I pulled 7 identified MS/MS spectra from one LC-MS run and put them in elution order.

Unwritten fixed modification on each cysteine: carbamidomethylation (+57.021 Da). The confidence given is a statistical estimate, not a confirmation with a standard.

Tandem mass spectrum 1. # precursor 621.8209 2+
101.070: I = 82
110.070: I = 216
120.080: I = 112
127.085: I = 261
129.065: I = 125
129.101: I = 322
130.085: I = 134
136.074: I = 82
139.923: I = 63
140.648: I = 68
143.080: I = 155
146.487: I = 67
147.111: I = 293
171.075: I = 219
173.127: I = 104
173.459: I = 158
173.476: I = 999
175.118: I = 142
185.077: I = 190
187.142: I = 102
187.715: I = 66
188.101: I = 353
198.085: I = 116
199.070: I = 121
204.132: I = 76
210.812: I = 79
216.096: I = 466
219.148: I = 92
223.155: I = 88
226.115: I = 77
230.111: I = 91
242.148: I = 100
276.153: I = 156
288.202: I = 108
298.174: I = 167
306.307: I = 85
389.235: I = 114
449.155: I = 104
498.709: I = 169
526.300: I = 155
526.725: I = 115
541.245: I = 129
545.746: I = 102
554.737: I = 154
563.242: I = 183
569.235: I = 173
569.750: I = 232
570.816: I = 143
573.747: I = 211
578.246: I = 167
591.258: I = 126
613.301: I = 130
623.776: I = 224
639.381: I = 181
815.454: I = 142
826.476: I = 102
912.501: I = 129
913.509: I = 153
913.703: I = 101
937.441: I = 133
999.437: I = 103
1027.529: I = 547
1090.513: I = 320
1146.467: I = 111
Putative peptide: NTDSSVLHIEK
Probability correct: 99%
PTMs: none
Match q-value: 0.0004
Neutral mass: 1241.627 Da
Peak labels:
101.070: I = 82 <unassigned>
110.070: I = 216 <imm H>
120.080: I = 112 <unassigned>
127.085: I = 261 <unassigned>
129.065: I = 125 <unassigned>
129.101: I = 322 <y1-H2O+>
130.085: I = 134 <y1-NH3+>
136.074: I = 82 <unassigned>
139.923: I = 63 <unassigned>
140.648: I = 68 <unassigned>
143.080: I = 155 <unassigned>
146.487: I = 67 <unassigned>
147.111: I = 293 <y1+>
171.075: I = 219 <unassigned>
173.127: I = 104 <unassigned>
173.459: I = 158 <unassigned>
173.476: I = 999 <unassigned>
175.118: I = 142 <unassigned>
185.077: I = 190 <unassigned>
187.142: I = 102 <unassigned>
187.715: I = 66 <unassigned>
188.101: I = 353 <a2+>
198.085: I = 116 <b2-H2O+>
199.070: I = 121 <b2-NH3+>
204.132: I = 76 <unassigned>
210.812: I = 79 <unassigned>
216.096: I = 466 <b2+>
219.148: I = 92 <unassigned>
223.155: I = 88 <unassigned>
226.115: I = 77 <unassigned>
230.111: I = 91 <unassigned>
242.148: I = 100 <unassigned>
276.153: I = 156 <y2+>
288.202: I = 108 <unassigned>
298.174: I = 167 <unassigned>
306.307: I = 85 <unassigned>
389.235: I = 114 <y3+>
449.155: I = 104 <unassigned>
498.709: I = 169 <unassigned>
526.300: I = 155 <y4+>
526.725: I = 115 <unassigned>
541.245: I = 129 <unassigned>
545.746: I = 102 <unassigned>
554.737: I = 154 <unassigned>
563.242: I = 183 <unassigned>
569.235: I = 173 <unassigned>
569.750: I = 232 <unassigned>
570.816: I = 143 <unassigned>
573.747: I = 211 <unassigned>
578.246: I = 167 <unassigned>
591.258: I = 126 <unassigned>
613.301: I = 130 <parent-NH3++>
623.776: I = 224 <unassigned>
639.381: I = 181 <y5+>
815.454: I = 142 <unassigned>
826.476: I = 102 <unassigned>
912.501: I = 129 <y8+>
913.509: I = 153 <unassigned>
913.703: I = 101 <unassigned>
937.441: I = 133 <unassigned>
999.437: I = 103 <unassigned>
1027.529: I = 547 <y9+>
1090.513: I = 320 <unassigned>
1146.467: I = 111 <unassigned>

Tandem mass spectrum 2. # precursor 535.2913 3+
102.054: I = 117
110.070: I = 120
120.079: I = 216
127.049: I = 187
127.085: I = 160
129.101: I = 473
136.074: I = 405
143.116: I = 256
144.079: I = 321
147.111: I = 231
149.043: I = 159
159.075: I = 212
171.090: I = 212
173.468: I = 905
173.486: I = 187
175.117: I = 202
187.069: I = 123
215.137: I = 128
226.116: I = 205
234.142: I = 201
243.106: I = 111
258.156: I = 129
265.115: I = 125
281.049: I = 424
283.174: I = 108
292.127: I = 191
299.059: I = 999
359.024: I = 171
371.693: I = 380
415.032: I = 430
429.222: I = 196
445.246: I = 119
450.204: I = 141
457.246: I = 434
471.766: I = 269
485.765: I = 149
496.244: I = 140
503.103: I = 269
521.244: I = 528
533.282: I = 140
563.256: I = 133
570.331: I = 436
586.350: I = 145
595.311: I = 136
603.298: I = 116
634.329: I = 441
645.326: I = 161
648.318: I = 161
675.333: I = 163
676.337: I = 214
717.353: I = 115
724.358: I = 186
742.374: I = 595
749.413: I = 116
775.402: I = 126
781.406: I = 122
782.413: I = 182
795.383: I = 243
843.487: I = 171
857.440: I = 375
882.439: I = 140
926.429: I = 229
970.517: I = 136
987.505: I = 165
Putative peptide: KREELSNILAQM(ox)R
Probability correct: 90%
PTMs: oxidation on M12
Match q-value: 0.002
Organism: Labeo rohita
Neutral mass: 1602.852 Da
Peak labels:
102.054: I = 117 <imm E>
110.070: I = 120 <unassigned>
120.079: I = 216 <unassigned>
127.049: I = 187 <unassigned>
127.085: I = 160 <unassigned>
129.101: I = 473 <unassigned>
136.074: I = 405 <unassigned>
143.116: I = 256 <unassigned>
144.079: I = 321 <unassigned>
147.111: I = 231 <unassigned>
149.043: I = 159 <unassigned>
159.075: I = 212 <unassigned>
171.090: I = 212 <unassigned>
173.468: I = 905 <unassigned>
173.486: I = 187 <unassigned>
175.117: I = 202 <y1+>
187.069: I = 123 <unassigned>
215.137: I = 128 <unassigned>
226.116: I = 205 <unassigned>
234.142: I = 201 <unassigned>
243.106: I = 111 <unassigned>
258.156: I = 129 <unassigned>
265.115: I = 125 <unassigned>
281.049: I = 424 <unassigned>
283.174: I = 108 <unassigned>
292.127: I = 191 <unassigned>
299.059: I = 999 <unassigned>
359.024: I = 171 <unassigned>
371.693: I = 380 <unassigned>
415.032: I = 430 <unassigned>
429.222: I = 196 <b7++>
445.246: I = 119 <unassigned>
450.204: I = 141 <y3+>
457.246: I = 434 <y4-CH4SO+>
471.766: I = 269 <unassigned>
485.765: I = 149 <b8++>
496.244: I = 140 <unassigned>
503.103: I = 269 <unassigned>
521.244: I = 528 <y4+>
533.282: I = 140 <unassigned>
563.256: I = 133 <unassigned>
570.331: I = 436 <y5-CH4SO+>
586.350: I = 145 <unassigned>
595.311: I = 136 <unassigned>
603.298: I = 116 <unassigned>
634.329: I = 441 <y5+>
645.326: I = 161 <unassigned>
648.318: I = 161 <unassigned>
675.333: I = 163 <unassigned>
676.337: I = 214 <unassigned>
717.353: I = 115 <unassigned>
724.358: I = 186 <unassigned>
742.374: I = 595 <unassigned>
749.413: I = 116 <unassigned>
775.402: I = 126 <unassigned>
781.406: I = 122 <unassigned>
782.413: I = 182 <unassigned>
795.383: I = 243 <unassigned>
843.487: I = 171 <unassigned>
857.440: I = 375 <b7+>
882.439: I = 140 <unassigned>
926.429: I = 229 <unassigned>
970.517: I = 136 <b8+>
987.505: I = 165 <unassigned>

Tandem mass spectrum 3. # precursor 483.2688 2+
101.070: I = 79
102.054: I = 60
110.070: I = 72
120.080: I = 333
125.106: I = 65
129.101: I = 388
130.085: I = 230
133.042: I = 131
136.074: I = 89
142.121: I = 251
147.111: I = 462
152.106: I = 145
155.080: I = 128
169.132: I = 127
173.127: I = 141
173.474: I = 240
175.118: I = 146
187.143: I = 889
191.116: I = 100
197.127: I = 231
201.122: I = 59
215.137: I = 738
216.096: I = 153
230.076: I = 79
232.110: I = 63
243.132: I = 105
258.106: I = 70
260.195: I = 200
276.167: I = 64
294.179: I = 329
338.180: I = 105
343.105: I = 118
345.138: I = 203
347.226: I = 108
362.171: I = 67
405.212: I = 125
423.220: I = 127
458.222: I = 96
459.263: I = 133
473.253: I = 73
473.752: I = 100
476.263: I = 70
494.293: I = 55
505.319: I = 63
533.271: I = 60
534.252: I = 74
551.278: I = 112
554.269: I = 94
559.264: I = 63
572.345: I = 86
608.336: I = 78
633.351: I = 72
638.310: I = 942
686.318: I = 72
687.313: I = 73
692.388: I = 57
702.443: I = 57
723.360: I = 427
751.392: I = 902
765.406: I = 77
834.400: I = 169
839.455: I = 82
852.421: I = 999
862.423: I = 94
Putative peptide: LTISQEFK
Probability correct: 99%
PTMs: none
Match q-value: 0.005
Neutral mass: 964.523 Da
Peak labels:
101.070: I = 79 <imm Q>
102.054: I = 60 <imm E>
110.070: I = 72 <unassigned>
120.080: I = 333 <imm F>
125.106: I = 65 <unassigned>
129.101: I = 388 <y1-H2O+>
130.085: I = 230 <y1-NH3+>
133.042: I = 131 <unassigned>
136.074: I = 89 <unassigned>
142.121: I = 251 <unassigned>
147.111: I = 462 <y1+>
152.106: I = 145 <unassigned>
155.080: I = 128 <unassigned>
169.132: I = 127 <unassigned>
173.127: I = 141 <internal IS-CO>
173.474: I = 240 <unassigned>
175.118: I = 146 <unassigned>
187.143: I = 889 <a2+>
191.116: I = 100 <unassigned>
197.127: I = 231 <b2-H2O+>
201.122: I = 59 <internal IS>
215.137: I = 738 <b2+>
216.096: I = 153 <internal SQ>
230.076: I = 79 <unassigned>
232.110: I = 63 <unassigned>
243.132: I = 105 <unassigned>
258.106: I = 70 <internal QE>
260.195: I = 200 <unassigned>
276.167: I = 64 <y2-H2O+>
294.179: I = 329 <y2+>
338.180: I = 105 <unassigned>
343.105: I = 118 <unassigned>
345.138: I = 203 <internal SQE>
347.226: I = 108 <unassigned>
362.171: I = 67 <unassigned>
405.212: I = 125 <y3-H2O+>
423.220: I = 127 <y3+>
458.222: I = 96 <internal ISQE>
459.263: I = 133 <unassigned>
473.253: I = 73 <unassigned>
473.752: I = 100 <unassigned>
476.263: I = 70 <unassigned>
494.293: I = 55 <unassigned>
505.319: I = 63 <unassigned>
533.271: I = 60 <y4-H2O+>
534.252: I = 74 <y4-NH3+>
551.278: I = 112 <y4+>
554.269: I = 94 <unassigned>
559.264: I = 63 <unassigned>
572.345: I = 86 <unassigned>
608.336: I = 78 <unassigned>
633.351: I = 72 <unassigned>
638.310: I = 942 <y5+>
686.318: I = 72 <unassigned>
687.313: I = 73 <unassigned>
692.388: I = 57 <unassigned>
702.443: I = 57 <unassigned>
723.360: I = 427 <unassigned>
751.392: I = 902 <y6+>
765.406: I = 77 <unassigned>
834.400: I = 169 <unassigned>
839.455: I = 82 <unassigned>
852.421: I = 999 <unassigned>
862.423: I = 94 <unassigned>

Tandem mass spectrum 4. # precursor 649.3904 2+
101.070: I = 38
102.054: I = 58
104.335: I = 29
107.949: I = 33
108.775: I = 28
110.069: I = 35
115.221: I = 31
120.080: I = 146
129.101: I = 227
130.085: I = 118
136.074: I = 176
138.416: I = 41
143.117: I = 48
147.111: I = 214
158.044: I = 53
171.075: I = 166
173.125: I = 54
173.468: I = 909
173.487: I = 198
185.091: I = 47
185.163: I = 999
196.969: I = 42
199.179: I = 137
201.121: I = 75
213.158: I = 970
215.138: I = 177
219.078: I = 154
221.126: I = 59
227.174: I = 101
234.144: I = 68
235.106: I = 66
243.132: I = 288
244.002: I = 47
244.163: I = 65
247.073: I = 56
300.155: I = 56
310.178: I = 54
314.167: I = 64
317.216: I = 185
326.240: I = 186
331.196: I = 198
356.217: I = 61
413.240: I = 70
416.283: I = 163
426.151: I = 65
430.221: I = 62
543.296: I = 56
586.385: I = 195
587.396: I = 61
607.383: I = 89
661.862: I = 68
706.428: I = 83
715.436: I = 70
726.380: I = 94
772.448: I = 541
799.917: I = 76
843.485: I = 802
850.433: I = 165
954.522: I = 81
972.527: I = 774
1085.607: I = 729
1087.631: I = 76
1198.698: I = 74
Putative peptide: VLLEAGEGLVGLK
Probability correct: 99%
PTMs: none
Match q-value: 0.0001
Neutral mass: 1296.766 Da
Peak labels:
101.070: I = 38 <unassigned>
102.054: I = 58 <imm E>
104.335: I = 29 <unassigned>
107.949: I = 33 <unassigned>
108.775: I = 28 <unassigned>
110.069: I = 35 <unassigned>
115.221: I = 31 <unassigned>
120.080: I = 146 <unassigned>
129.101: I = 227 <y1-H2O+>
130.085: I = 118 <y1-NH3+>
136.074: I = 176 <unassigned>
138.416: I = 41 <unassigned>
143.117: I = 48 <unassigned>
147.111: I = 214 <y1+>
158.044: I = 53 <unassigned>
171.075: I = 166 <unassigned>
173.125: I = 54 <unassigned>
173.468: I = 909 <unassigned>
173.487: I = 198 <unassigned>
185.091: I = 47 <unassigned>
185.163: I = 999 <a2+>
196.969: I = 42 <unassigned>
199.179: I = 137 <internal LL-CO>
201.121: I = 75 <unassigned>
213.158: I = 970 <b2+>
215.138: I = 177 <internal LE-CO>
219.078: I = 154 <unassigned>
221.126: I = 59 <unassigned>
227.174: I = 101 <internal LL>
234.144: I = 68 <unassigned>
235.106: I = 66 <unassigned>
243.132: I = 288 <internal LE>
244.002: I = 47 <unassigned>
244.163: I = 65 <unassigned>
247.073: I = 56 <unassigned>
300.155: I = 56 <internal EGL>
310.178: I = 54 <unassigned>
314.167: I = 64 <internal LEA>
317.216: I = 185 <y3+>
326.240: I = 186 <b3+>
331.196: I = 198 <unassigned>
356.217: I = 61 <internal LLE>
413.240: I = 70 <y9-H2O++>
416.283: I = 163 <y4+>
426.151: I = 65 <unassigned>
430.221: I = 62 <unassigned>
543.296: I = 56 <unassigned>
586.385: I = 195 <y6+>
587.396: I = 61 <unassigned>
607.383: I = 89 <unassigned>
661.862: I = 68 <unassigned>
706.428: I = 83 <unassigned>
715.436: I = 70 <unassigned>
726.380: I = 94 <unassigned>
772.448: I = 541 <y8+>
799.917: I = 76 <unassigned>
843.485: I = 802 <y9+>
850.433: I = 165 <unassigned>
954.522: I = 81 <y10-H2O+>
972.527: I = 774 <y10+>
1085.607: I = 729 <y11+>
1087.631: I = 76 <unassigned>
1198.698: I = 74 <y12+>

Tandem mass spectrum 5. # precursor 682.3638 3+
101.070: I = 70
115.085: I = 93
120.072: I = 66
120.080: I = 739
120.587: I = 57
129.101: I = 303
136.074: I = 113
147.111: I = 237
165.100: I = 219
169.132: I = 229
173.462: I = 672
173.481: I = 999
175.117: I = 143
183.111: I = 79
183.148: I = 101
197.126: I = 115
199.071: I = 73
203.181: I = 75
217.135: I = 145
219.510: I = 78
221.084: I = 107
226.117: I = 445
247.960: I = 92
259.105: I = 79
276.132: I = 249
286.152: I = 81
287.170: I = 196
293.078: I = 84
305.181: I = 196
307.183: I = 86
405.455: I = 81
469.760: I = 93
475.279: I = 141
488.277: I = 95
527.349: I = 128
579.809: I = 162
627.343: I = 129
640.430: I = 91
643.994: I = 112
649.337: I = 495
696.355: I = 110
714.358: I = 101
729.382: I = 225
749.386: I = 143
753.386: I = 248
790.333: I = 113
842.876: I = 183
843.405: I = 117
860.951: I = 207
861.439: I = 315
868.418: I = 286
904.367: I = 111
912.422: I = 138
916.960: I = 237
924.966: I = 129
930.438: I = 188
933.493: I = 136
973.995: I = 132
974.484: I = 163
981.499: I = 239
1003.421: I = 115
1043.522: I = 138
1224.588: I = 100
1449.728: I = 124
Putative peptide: VPQSGKPQELLDMFGISAK
Probability correct: 90%
PTMs: none
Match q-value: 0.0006
Neutral mass: 2044.070 Da
Peak labels:
101.070: I = 70 <imm Q>
115.085: I = 93 <unassigned>
120.072: I = 66 <unassigned>
120.080: I = 739 <imm F>
120.587: I = 57 <unassigned>
129.101: I = 303 <y1-H2O+>
136.074: I = 113 <unassigned>
147.111: I = 237 <y1+>
165.100: I = 219 <unassigned>
169.132: I = 229 <a2+>
173.462: I = 672 <unassigned>
173.481: I = 999 <unassigned>
175.117: I = 143 <unassigned>
183.111: I = 79 <unassigned>
183.148: I = 101 <unassigned>
197.126: I = 115 <b2+>
199.071: I = 73 <unassigned>
203.181: I = 75 <unassigned>
217.135: I = 145 <unassigned>
219.510: I = 78 <unassigned>
221.084: I = 107 <unassigned>
226.117: I = 445 <unassigned>
247.960: I = 92 <unassigned>
259.105: I = 79 <unassigned>
276.132: I = 249 <unassigned>
286.152: I = 81 <unassigned>
287.170: I = 196 <y3-H2O+>
293.078: I = 84 <unassigned>
305.181: I = 196 <y3+>
307.183: I = 86 <unassigned>
405.455: I = 81 <unassigned>
469.760: I = 93 <unassigned>
475.279: I = 141 <y5+>
488.277: I = 95 <unassigned>
527.349: I = 128 <unassigned>
579.809: I = 162 <unassigned>
627.343: I = 129 <unassigned>
640.430: I = 91 <unassigned>
643.994: I = 112 <unassigned>
649.337: I = 495 <y18+++>
696.355: I = 110 <unassigned>
714.358: I = 101 <unassigned>
729.382: I = 225 <unassigned>
749.386: I = 143 <unassigned>
753.386: I = 248 <y7+>
790.333: I = 113 <unassigned>
842.876: I = 183 <unassigned>
843.405: I = 117 <unassigned>
860.951: I = 207 <y16++>
861.439: I = 315 <unassigned>
868.418: I = 286 <y8+>
904.367: I = 111 <unassigned>
912.422: I = 138 <unassigned>
916.960: I = 237 <unassigned>
924.966: I = 129 <y17++>
930.438: I = 188 <unassigned>
933.493: I = 136 <b9-H2O+>
973.995: I = 132 <unassigned>
974.484: I = 163 <unassigned>
981.499: I = 239 <y9+>
1003.421: I = 115 <unassigned>
1043.522: I = 138 <unassigned>
1224.588: I = 100 <unassigned>
1449.728: I = 124 <unassigned>

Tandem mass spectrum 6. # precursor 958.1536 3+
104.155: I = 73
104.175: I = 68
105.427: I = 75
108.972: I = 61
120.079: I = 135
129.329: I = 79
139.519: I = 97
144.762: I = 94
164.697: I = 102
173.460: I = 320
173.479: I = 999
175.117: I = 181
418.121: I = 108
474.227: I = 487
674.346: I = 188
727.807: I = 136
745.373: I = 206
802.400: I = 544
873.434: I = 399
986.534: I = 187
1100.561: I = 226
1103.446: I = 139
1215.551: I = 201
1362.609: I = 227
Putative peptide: VIDEPTSNMDIFPTVLNLAGASIPSDR
Probability correct: 90%
PTMs: none
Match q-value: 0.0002
Neutral mass: 2871.439 Da
Peak labels:
104.155: I = 73 <unassigned>
104.175: I = 68 <unassigned>
105.427: I = 75 <unassigned>
108.972: I = 61 <unassigned>
120.079: I = 135 <imm F>
129.329: I = 79 <unassigned>
139.519: I = 97 <unassigned>
144.762: I = 94 <unassigned>
164.697: I = 102 <unassigned>
173.460: I = 320 <unassigned>
173.479: I = 999 <unassigned>
175.117: I = 181 <y1+>
418.121: I = 108 <unassigned>
474.227: I = 487 <y4+>
674.346: I = 188 <y6+>
727.807: I = 136 <unassigned>
745.373: I = 206 <y7+>
802.400: I = 544 <y8+>
873.434: I = 399 <y9+>
986.534: I = 187 <y10+>
1100.561: I = 226 <y11+>
1103.446: I = 139 <unassigned>
1215.551: I = 201 <b11+>
1362.609: I = 227 <b12+>

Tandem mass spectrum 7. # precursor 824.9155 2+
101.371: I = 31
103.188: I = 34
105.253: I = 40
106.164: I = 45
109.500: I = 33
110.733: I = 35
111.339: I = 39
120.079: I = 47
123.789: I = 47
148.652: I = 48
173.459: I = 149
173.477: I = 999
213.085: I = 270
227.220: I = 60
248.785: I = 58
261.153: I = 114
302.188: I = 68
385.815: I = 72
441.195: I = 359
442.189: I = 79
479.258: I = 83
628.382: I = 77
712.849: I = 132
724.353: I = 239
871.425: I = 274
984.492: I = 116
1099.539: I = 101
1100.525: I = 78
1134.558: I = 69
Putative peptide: (pyro)-QIPDLDLFSSAAFGGK
Probability correct: 90%
PTMs: cyclisation to pyroglutamate on the N-terminus
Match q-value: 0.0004
Neutral mass: 1647.816 Da
Peak labels:
101.371: I = 31 <unassigned>
103.188: I = 34 <unassigned>
105.253: I = 40 <unassigned>
106.164: I = 45 <unassigned>
109.500: I = 33 <unassigned>
110.733: I = 35 <unassigned>
111.339: I = 39 <unassigned>
120.079: I = 47 <imm F>
123.789: I = 47 <unassigned>
148.652: I = 48 <unassigned>
173.459: I = 149 <unassigned>
173.477: I = 999 <unassigned>
213.085: I = 270 <unassigned>
227.220: I = 60 <unassigned>
248.785: I = 58 <unassigned>
261.153: I = 114 <y3+>
302.188: I = 68 <unassigned>
385.815: I = 72 <unassigned>
441.195: I = 359 <internal PDLD>
442.189: I = 79 <unassigned>
479.258: I = 83 <y5+>
628.382: I = 77 <unassigned>
712.849: I = 132 <y14++>
724.353: I = 239 <y8+>
871.425: I = 274 <y9+>
984.492: I = 116 <unassigned>
1099.539: I = 101 <unassigned>
1100.525: I = 78 <unassigned>
1134.558: I = 69 <unassigned>

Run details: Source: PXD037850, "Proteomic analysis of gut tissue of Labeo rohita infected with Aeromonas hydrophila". Sample: Labeo rohita. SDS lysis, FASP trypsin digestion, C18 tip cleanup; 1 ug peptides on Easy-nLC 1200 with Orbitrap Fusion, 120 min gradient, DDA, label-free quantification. The sample: material: intestine tissue; treatment: vehicle (PBS injection); time: 48 hours post infection. Enzyme used for proteolysis: trypsin. The peptide ions were fragmented by HCD; the mass spectrometer was Orbitrap Fusion.